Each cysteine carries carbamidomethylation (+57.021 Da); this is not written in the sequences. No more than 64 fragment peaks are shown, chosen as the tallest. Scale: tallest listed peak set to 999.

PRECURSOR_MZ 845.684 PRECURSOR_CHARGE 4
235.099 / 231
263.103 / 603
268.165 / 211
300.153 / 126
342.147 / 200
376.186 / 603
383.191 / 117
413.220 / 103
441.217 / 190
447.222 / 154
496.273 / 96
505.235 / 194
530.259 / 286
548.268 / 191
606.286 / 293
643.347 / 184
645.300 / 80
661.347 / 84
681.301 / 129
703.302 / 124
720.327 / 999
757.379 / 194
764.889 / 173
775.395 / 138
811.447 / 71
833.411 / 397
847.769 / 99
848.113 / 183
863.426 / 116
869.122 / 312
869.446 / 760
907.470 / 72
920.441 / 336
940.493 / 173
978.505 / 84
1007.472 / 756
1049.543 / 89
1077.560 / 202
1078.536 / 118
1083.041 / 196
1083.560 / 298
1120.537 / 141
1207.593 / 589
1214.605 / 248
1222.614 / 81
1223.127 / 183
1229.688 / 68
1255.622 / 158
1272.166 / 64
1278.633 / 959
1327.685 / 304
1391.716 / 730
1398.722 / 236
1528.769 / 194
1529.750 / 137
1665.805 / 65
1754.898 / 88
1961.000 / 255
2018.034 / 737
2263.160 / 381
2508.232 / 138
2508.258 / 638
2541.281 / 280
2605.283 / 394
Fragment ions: 505.235 is y4 | 606.286 is y5 | 720.327 is y6 | 833.411 is y7 | 920.441 is y8 | 1007.472 is y9 | 1207.593 is y11 | 1278.633 is y12 | 1391.716 is y13 | 1528.769 is y14 | 764.889 is y14++ | 1665.805 is y15 | 1961.000 is y18 | 2018.034 is y19 | 1083.041 is y20++ | 2508.258 is y23 | 2605.283 is y24 | 869.122 is y24+++ | 978.505 is y27+++ | 263.103 is b2 | 376.186 is b3 | 447.222 is b4 | 548.268 is b5 | 661.347 is b6 | 775.395 is b7 | 703.302 is y6-NH3 | 530.259 is b5-H2O | 643.347 is b6-H2O | 757.379 is b7-H2O | 1078.536 is b20-NH3++ | 1529.750 is b29-H2O++ | 300.153 is int DLA | 342.147 is int PPM[Oxidation] | 441.217 is int PPM[Oxidation]V | 645.300 is int PPM[Oxidation]VFG
Hits:
1. FDLATINPPM[Oxidation]VFGPVVHHLASLSSINTSNER - 0.99
Molecular formula: C150H235N41O46S; Intensity explained: 69%; Bonds covered: 21 of 30; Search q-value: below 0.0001; Protein's organism: Sordaria macrospora; Measured neutral mass: 3378.707 Da

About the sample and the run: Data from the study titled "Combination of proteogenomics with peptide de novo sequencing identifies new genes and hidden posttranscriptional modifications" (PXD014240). This sample is of Sordaria macrospora origin. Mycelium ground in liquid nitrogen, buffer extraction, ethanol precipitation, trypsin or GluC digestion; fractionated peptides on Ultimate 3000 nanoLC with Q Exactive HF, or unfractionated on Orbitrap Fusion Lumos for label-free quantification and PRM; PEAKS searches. The sample: strain: R19027 (wild type); genotype: wild type; genome: PRJNA391581; material: mycelium; time: 7 days; medium: BMM liquid medium; method: trypsin digestion, pH 8. Cleaved with trypsin.